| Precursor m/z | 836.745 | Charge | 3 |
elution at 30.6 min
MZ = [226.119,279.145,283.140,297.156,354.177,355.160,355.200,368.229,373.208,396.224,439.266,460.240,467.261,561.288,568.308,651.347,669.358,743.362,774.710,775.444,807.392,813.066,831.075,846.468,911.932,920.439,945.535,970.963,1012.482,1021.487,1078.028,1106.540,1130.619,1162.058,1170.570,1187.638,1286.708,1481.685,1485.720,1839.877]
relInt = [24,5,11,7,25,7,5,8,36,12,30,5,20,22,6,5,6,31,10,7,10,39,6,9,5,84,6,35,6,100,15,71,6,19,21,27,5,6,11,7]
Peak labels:
373.208,y3 +PEK
460.240,y4 +S
561.288,y5 +T
1485.720,y14
743.362,y14++
1839.877,y17 +PQE
920.439,y17++
970.963,y18++ +T
1021.487,y19++ +T
1078.028,y20++ +I
1106.540,y21++ +G
1170.570,y22++ +Q
813.066,y23+++ +P
297.156,b3 +APQ
354.177,b4 +G
467.261,b5 +I
568.308,b6 +T
669.358,b7 +T
355.200,y3-H2O
911.932,y17-NH3++
1012.482,y19-H2O++
1162.058,y22-NH3++
279.145,b3-H2O
651.347,b7-H2O
439.266,a5
831.075,parent-NH3+++
226.119,PQ internal
283.140,PQG internal
355.160,PQE internal
396.224,PQGI internal
Leading candidate: APQGITTPQEPGLRAEGEDTSPEK, fairly high, 90%
PTMs: none
Backbone bonds with an ion: 11 of 23
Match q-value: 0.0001
Protein: Sll0188 protein (sll0188, Q55762)
Residues: 225-248
Taxon: Synechocystis sp.
Observed mass: 2507.213 Da
Order not shown by the fragments: P8-E10, P11-D19, P22-K24

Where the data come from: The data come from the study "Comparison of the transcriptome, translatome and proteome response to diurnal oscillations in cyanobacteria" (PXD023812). In terms of species, the sample is from Synechocystis sp. PCC 6803 substr. GT-I. The sample: strain: PCC 6803 substrain GT-I; material: cells; medium: BG-11; setting: turbidostat photobioreactor, artificial day-night light regime, 7% CO2. Peptides were generated by digestion with trypsin. The instrument was Q Exactive HF, and the fragmentation method was HCD.